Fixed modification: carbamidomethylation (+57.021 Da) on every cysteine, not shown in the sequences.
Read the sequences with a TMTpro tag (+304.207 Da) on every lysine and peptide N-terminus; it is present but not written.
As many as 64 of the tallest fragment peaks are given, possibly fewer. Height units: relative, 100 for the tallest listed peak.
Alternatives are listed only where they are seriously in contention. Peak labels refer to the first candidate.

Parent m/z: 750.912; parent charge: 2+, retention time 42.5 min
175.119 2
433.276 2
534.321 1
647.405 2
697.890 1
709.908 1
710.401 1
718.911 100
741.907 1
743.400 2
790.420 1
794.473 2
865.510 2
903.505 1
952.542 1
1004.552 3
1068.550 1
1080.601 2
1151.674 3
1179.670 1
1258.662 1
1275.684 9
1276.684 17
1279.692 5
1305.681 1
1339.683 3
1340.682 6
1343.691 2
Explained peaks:
y1: 175.119
y9: 1068.550
b1: 433.276
b2: 534.321
b3: 647.405
b4: 794.473
b5: 865.510
b6: 952.542
b7: 1080.601
b8: 1179.670
y7-CH4SO: 790.420
y8-CH4SO: 903.505
y9-CH4SO: 1004.552
a8: 1151.674
precursor-CH4SO 2+: 718.911
precursor-H2O 2+: 741.907
Candidates: {"QTLFASQVM[Oxidation]R": "90%"}
Mods: oxidation on M9
Calculated mass: 1499.8091 Da
Intensity explained: 72%
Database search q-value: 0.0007
Protein match: Cytosolic purine 5'-nucleotidase (Nt5c2, Q3V1L4)
Location: 447-456
Species: Mus musculus
Order not fixed by the main ion series: none

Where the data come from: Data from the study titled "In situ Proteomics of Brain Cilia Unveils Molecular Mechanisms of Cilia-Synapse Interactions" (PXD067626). The analysed material came from Mus musculus. Conditions of this sample: extract: streptavidin-enriched biotinylated proteins; fraction: fraction 11. Peptides were produced with trypsin as the protease. Fragmentation method: HCD.